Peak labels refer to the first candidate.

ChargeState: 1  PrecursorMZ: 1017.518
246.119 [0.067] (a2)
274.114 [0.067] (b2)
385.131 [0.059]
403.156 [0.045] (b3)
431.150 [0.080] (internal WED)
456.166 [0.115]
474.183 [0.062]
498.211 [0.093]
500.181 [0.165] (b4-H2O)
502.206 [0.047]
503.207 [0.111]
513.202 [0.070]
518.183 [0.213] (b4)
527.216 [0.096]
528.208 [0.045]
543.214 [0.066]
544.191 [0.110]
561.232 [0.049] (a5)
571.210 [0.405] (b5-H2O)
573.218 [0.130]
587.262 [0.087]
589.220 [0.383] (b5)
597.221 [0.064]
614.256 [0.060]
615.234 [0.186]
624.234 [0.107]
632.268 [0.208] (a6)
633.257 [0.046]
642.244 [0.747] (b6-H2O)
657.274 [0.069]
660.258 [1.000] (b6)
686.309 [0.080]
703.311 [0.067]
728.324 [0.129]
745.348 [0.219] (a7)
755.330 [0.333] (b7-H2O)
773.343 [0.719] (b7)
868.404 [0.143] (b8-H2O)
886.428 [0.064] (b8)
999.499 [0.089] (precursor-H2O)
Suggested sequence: SWEDAAILL
How sure: 0.99
Other possibilities: none found
Mods: none
Elemental formula: C47H72N10O15
Monoisotopic mass: 1016.5179 Da
Matched intensity: 72%
Bonds covered: 7 of 8
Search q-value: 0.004
From protein: Cytokine receptor common subunit beta (CSF2RB, P32927)
Protein's organism: Homo sapiens
Residues whose order the peaks leave open: S1-W2

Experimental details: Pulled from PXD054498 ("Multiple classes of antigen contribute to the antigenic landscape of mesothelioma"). Species sampled: Homo sapiens. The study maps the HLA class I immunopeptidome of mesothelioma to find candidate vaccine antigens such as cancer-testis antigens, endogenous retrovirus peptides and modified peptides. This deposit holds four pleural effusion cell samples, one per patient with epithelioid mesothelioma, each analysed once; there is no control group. Protease digestion: not performed. Mass spectrometer: Bruker Daltonics timsTOF series.